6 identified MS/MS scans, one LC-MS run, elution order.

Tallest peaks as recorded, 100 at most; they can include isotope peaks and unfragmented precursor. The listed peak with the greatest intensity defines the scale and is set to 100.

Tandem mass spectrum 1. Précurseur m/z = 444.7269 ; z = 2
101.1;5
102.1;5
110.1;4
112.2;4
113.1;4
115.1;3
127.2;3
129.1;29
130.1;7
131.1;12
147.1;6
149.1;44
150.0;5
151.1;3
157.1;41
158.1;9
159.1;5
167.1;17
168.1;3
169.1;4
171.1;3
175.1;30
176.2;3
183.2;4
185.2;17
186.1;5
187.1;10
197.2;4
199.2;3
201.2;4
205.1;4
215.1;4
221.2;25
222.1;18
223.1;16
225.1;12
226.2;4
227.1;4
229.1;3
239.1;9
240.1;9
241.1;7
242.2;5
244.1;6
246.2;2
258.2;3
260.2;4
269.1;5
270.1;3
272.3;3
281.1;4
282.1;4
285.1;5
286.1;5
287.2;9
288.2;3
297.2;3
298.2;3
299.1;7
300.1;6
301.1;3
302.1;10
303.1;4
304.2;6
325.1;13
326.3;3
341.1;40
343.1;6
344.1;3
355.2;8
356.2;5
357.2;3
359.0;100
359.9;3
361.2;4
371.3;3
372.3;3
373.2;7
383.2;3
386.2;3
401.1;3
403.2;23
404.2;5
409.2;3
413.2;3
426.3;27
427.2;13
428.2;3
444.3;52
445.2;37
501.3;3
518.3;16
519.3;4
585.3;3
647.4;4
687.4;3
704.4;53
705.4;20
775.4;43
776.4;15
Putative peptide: LAGEDVER [confident, 99%]
Matched peaks:
m/z 157.1: a2
m/z 175.1: y1
m/z 185.2: b2
m/z 225.1: b3-17
m/z 287.2: y2-17
m/z 304.2: y2
m/z 371.3: b4
m/z 386.2: y3-17
m/z 403.2: y3
m/z 404.2: y3+i
m/z 501.3: y4-17
m/z 518.3: y4
m/z 519.3: y4+i
m/z 585.3: b6
m/z 647.4: y5
m/z 687.4: y6-17
m/z 704.4: y6
m/z 705.4: y6+i
m/z 775.4: y7
m/z 776.4: y7+i

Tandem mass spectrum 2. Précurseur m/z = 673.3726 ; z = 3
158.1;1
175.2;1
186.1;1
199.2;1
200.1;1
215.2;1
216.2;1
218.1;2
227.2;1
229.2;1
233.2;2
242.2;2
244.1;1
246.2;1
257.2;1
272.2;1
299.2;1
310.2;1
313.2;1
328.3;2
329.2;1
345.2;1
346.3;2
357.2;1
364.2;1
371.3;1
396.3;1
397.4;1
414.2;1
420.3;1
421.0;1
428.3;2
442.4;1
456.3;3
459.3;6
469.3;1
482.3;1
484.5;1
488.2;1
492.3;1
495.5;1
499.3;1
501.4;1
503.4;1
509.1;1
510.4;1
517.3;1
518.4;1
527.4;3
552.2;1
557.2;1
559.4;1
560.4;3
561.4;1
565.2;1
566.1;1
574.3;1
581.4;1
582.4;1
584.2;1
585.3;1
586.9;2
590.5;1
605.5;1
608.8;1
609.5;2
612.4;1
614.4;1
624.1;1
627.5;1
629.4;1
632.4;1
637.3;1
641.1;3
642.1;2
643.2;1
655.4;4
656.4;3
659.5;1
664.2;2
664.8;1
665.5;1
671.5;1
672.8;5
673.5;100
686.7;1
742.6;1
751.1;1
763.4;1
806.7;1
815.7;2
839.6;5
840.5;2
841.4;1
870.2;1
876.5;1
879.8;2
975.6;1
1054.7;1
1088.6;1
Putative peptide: FIKEETDTSKPAGLTKPR [confident, 98%]
Matched peaks:
m/z 175.2: y1
m/z 233.2: a2
m/z 272.2: y2
m/z 484.5: y9^2
m/z 501.4: y4
m/z 590.5: b10^2
m/z 614.4: y5
m/z 686.7: y13^2
m/z 742.6: y7
m/z 815.7: y15^2
m/z 839.6: y8
m/z 840.5: y8+i
m/z 879.8: y16^2
m/z 1054.7: y10

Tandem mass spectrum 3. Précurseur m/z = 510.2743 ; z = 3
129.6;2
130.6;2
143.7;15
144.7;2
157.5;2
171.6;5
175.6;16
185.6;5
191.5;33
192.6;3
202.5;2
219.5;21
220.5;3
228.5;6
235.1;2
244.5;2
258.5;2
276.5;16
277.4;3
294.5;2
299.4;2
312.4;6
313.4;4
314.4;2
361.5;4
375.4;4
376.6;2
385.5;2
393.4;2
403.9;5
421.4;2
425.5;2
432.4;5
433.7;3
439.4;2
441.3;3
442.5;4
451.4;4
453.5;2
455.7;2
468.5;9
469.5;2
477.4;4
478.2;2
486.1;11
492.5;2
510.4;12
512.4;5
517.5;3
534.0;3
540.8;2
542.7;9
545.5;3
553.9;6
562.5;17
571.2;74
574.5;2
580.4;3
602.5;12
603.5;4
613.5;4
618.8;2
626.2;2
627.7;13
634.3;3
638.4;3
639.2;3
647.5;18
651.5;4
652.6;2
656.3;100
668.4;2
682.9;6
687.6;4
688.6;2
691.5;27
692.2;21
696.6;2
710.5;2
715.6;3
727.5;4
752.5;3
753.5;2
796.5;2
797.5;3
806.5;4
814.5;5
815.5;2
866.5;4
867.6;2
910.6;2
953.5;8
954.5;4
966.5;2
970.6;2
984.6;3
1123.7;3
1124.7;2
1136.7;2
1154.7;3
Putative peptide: FAGIGLSNTAEHRR [confident, 99%]
Matched peaks:
m/z 175.6: y1
m/z 191.5: a2
m/z 219.5: b2
m/z 258.5: b3-18
m/z 276.5: b3
m/z 442.5: y7^2
m/z 468.5: y3
m/z 469.5: y3+i
m/z 486.1: y8^2
m/z 542.7: y9^2
m/z 571.2: y10^2
m/z 627.7: y11^2
m/z 656.3: y12^2
m/z 691.5: y13^2

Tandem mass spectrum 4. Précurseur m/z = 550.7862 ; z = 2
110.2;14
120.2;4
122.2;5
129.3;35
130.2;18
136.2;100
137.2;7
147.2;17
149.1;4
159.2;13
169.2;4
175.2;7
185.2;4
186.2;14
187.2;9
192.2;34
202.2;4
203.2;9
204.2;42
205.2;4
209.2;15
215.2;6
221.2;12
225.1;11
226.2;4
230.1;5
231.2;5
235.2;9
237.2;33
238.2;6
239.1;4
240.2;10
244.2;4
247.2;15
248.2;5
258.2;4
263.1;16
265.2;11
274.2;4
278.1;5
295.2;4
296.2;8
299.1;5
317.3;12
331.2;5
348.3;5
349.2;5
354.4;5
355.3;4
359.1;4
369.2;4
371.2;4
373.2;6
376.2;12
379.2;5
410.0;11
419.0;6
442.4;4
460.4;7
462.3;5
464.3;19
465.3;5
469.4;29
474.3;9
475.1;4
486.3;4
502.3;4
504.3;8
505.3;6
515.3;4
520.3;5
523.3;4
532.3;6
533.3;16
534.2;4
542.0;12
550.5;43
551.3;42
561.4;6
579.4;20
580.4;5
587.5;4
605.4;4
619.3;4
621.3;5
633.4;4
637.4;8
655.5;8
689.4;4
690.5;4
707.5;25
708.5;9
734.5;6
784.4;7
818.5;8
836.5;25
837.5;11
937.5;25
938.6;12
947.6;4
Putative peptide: YTEKDFLGK [confident, 99%]
Matched peaks:
m/z 120.2: immonium F
m/z 129.3: y1-18
m/z 147.2: y1
m/z 186.2: y2-18
m/z 204.2: y2
m/z 237.2: a2
m/z 247.2: b2-18
m/z 265.2: b2
m/z 317.3: y3
m/z 376.2: b3-18
m/z 410.0: y7-18^2
m/z 464.3: y4
m/z 465.3: y4+i
m/z 469.4: y8^2
m/z 504.3: b4-18
m/z 542.0: prec-18^2
m/z 561.4: y5-18
m/z 579.4: y5
m/z 580.4: y5+i
m/z 619.3: b5-18
m/z 637.4: b5
m/z 689.4: y6-18
m/z 690.5: y6-17
m/z 707.5: y6
m/z 708.5: y6+i
m/z 784.4: b6
m/z 818.5: y7-18
m/z 836.5: y7
m/z 837.5: y7+i
m/z 937.5: y8
m/z 938.6: y8+i

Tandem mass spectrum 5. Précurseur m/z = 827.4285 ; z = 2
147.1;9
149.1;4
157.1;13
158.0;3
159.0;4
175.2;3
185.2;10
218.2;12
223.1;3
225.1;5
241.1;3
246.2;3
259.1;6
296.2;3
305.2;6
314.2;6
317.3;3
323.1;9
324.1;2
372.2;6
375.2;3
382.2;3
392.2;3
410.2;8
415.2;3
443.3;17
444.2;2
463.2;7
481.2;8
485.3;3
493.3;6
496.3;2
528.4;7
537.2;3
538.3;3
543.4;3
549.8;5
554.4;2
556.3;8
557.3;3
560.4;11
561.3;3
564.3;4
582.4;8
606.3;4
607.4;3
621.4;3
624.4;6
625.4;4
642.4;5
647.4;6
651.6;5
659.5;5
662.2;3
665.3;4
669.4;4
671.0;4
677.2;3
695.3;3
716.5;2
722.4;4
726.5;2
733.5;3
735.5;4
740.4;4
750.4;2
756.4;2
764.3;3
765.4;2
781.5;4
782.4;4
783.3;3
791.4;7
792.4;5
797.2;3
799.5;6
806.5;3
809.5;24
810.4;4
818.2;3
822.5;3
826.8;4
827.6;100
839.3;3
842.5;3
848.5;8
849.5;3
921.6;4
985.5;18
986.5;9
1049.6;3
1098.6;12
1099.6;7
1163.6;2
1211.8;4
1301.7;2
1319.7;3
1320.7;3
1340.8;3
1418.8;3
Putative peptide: ALEEIIHDQNSSVAK [confident, 99%]
Matched peaks:
m/z 147.1: y1
m/z 157.1: a2
m/z 185.2: b2
m/z 218.2: y2
m/z 296.2: b3-18
m/z 314.2: b3
m/z 317.3: y3
m/z 415.2: a4
m/z 443.3: b4
m/z 444.2: b4+i
m/z 493.3: y9^2
m/z 528.4: a5
m/z 549.8: y10^2
m/z 556.3: b5
m/z 557.3: b5+i
m/z 582.4: b10^2
m/z 606.3: y11^2
m/z 669.4: b6
m/z 671.0: y12^2
m/z 716.5: y7-17
m/z 733.5: y7
m/z 735.5: y13^2
m/z 806.5: b7
m/z 848.5: y8
m/z 849.5: y8+i
m/z 921.6: b8
m/z 985.5: y9
m/z 986.5: y9+i
m/z 1049.6: b9
m/z 1098.6: y10
m/z 1099.6: y10+i
m/z 1163.6: b10
m/z 1211.8: y11
m/z 1319.7: b12-18
m/z 1320.7: b12-17
m/z 1340.8: y12

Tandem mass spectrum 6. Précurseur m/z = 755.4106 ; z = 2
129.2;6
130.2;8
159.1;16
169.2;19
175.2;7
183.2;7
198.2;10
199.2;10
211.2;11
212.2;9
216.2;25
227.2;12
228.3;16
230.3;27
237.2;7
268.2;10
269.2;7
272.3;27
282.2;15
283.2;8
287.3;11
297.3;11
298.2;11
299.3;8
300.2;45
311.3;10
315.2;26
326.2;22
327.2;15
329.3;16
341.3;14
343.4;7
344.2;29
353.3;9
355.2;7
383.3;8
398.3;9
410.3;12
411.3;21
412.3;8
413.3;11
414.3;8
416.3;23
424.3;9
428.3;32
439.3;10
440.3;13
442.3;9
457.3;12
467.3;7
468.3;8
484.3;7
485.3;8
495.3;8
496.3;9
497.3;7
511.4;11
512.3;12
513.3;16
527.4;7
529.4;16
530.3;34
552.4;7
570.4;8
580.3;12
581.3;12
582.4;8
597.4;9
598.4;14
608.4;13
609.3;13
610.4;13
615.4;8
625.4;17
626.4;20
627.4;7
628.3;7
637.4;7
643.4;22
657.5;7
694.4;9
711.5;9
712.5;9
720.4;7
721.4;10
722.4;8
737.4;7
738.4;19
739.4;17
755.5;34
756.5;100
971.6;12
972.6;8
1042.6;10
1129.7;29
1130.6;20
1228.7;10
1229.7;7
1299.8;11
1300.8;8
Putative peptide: LPAVSAGSTLQYFR [fairly confident, 90%]
Matched peaks:
m/z 175.2: y1
m/z 183.2: a2
m/z 211.2: b2
m/z 282.2: b3
m/z 353.3: a4
m/z 440.3: a5
m/z 467.3: y3-18
m/z 468.3: b5
m/z 485.3: y3
m/z 511.4: a6
m/z 971.6: y8
m/z 972.6: y8+i
m/z 1042.6: y9
m/z 1129.7: y10
m/z 1130.6: y10+i
m/z 1228.7: y11
m/z 1229.7: y11+i
m/z 1299.8: y12
m/z 1300.8: y12+i

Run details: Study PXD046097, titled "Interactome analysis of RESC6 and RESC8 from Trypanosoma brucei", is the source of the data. Origin (species): Trypanosoma brucei. Enzyme used for proteolysis: trypsin. Instrument used: Orbitrap Fusion Lumos. Fragmentation used: HCD. Fragments were measured at unit resolution, so match them within 0.5 m/z.